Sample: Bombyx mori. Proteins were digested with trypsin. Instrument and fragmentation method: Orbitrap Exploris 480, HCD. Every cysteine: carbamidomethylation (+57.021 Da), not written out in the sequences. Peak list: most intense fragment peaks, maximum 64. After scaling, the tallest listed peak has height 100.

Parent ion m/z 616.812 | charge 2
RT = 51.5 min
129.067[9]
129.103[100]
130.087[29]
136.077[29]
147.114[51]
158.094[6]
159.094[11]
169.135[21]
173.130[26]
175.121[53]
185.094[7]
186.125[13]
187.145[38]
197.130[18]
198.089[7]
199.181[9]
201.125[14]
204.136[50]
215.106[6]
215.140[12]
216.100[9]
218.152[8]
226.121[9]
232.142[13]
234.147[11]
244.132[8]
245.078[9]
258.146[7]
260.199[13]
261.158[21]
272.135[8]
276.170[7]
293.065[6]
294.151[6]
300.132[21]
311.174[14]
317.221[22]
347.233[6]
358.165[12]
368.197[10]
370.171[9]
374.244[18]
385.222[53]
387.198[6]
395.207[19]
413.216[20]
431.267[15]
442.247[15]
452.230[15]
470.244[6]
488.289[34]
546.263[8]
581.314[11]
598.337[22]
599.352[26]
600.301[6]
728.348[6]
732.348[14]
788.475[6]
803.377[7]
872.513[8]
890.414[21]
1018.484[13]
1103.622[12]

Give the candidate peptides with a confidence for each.
* TLQSAWQNER: fairly confident

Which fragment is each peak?
y1-17 158.094
imm. W 159.094
y1 175.121
a2 187.145
b2-18 197.130
b2 215.140
y5-17^2 358.165
y4 546.263
y5 732.348
y6 803.377
y7 890.414
y8 1018.484